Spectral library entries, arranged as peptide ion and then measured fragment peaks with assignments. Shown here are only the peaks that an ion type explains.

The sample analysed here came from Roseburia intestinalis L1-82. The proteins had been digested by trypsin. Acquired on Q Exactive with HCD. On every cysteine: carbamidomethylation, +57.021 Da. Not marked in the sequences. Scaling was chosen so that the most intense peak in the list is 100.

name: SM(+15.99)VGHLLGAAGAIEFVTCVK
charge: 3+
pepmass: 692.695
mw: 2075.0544
data:
  147.113: 27  # y1
  157.134: 16  # internal-AI-CO
  173.128: 7  # internal-VT-CO
  185.129: 16  # internal-AI
  199.180: 37  # internal-LL-CO
  200.103: 15  # internal-GAA
  201.123: 18  # internal-VT
  215.139: 25  # internal-IE-CO
  219.149: 13  # internal-FV-CO
  227.175: 19  # internal-LL
  235.074: 13  # b2
  242.150: 11  # internal-LGA
  243.134: 33  # internal-IE
  246.181: 24  # y2
  247.144: 11  # internal-FV
  249.123: 10  # internal-EF-CO
  262.085: 18  # internal-TC
  270.145: 16  # b3-CH4SO
  277.118: 14  # internal-EF
  343.143: 8  # internal-VTC-H2O
  361.154: 15  # internal-VTC
  376.186: 8  # internal-EFV
  406.211: 62  # y3
  441.729: 12  # b9++
  477.249: 14  # b10++
  496.753: 8  # b11-H2O++
  505.759: 26  # b11++
  507.260: 100  # y4
  528.221: 10  # b5
  541.277: 10  # b12++
  606.329: 56  # y5
  613.311: 13  # a6
  641.306: 26  # b6
  753.396: 77  # y6
  811.415: 17  # b8
  818.452: 8  # b9-CH4SO
  946.512: 8  # b11-CH4SO
  953.488: 17  # b10
  995.522: 30  # y8
  1010.508: 40  # b11
  1017.551: 16  # b12-CH4SO
  1053.552: 11  # a12
  1081.546: 66  # b12
  1123.578: 9  # y10
  1124.588: 10  # y10 isotope
Confidence in the match: 99%

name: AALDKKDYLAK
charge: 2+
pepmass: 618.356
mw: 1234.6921
data:
  86.097: 100  # imm. L/I
  115.087: 40  # a2
  129.102: 98  # y1-H2O
  130.086: 36  # y1-NH3
  136.076: 65  # imm. Y
  143.081: 57  # b2
  147.113: 62  # y1
  157.133: 12  # internal-AL-CO
  185.128: 8  # internal-AL
  200.139: 12  # y2-H2O
  201.123: 8  # y2-NH3
  218.150: 56  # y2
  229.118: 10  # internal-LD
  244.129: 18  # internal-DK
  249.159: 5  # internal-YL-CO
  256.165: 9  # b3
  277.154: 6  # internal-YL
  331.234: 7  # y3
  371.192: 9  # b4
  392.181: 5  # internal-DYL
  433.260: 17  # y7++
  490.774: 11  # y8++
  494.297: 18  # y4
  547.315: 27  # y9++
  582.835: 16  # y10++
  609.319: 11  # y5
  719.407: 8  # y6-H2O
  737.418: 20  # y6
  742.409: 10  # b7
  865.513: 15  # y7
  905.471: 5  # b8
  980.540: 22  # y8
  1018.556: 14  # b9
  1089.596: 6  # b10
  1093.619: 7  # y9
Confidence in the match: 99%

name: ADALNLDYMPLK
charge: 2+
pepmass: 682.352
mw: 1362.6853
data:
  104.053: 9  # imm. M
  129.102: 35  # y1-H2O
  130.086: 13  # y1-NH3
  136.076: 34  # imm. Y
  147.113: 35  # y1
  157.133: 26  # internal-AL-CO
  159.076: 16  # a2
  183.149: 19  # internal-PL-CO
  185.128: 15  # internal-AL
  187.071: 53  # b2
  200.139: 8  # internal-LN-CO
  201.123: 10  # internal-LD-CO
  211.144: 16  # internal-PL
  228.134: 22  # internal-LN
  229.118: 7  # internal-LD
  230.113: 13  # a3
  258.108: 81  # b3
  260.197: 11  # y2
  279.097: 5  # internal-DY
  299.171: 7  # internal-ALN
  300.155: 6  # internal-DAL
  339.238: 6  # y3-H2O
  343.161: 14  # internal-NLD
  343.197: 7  # a4
  357.249: 100  # y3
  371.192: 5  # b4
  468.209: 10  # b5-NH3
  488.290: 16  # y4
  506.225: 7  # internal-NLDY
  651.353: 15  # y5
  766.379: 26  # y6
  879.463: 17  # y7
  993.507: 33  # y8
  1106.592: 7  # y9
Confidence in the match: 99%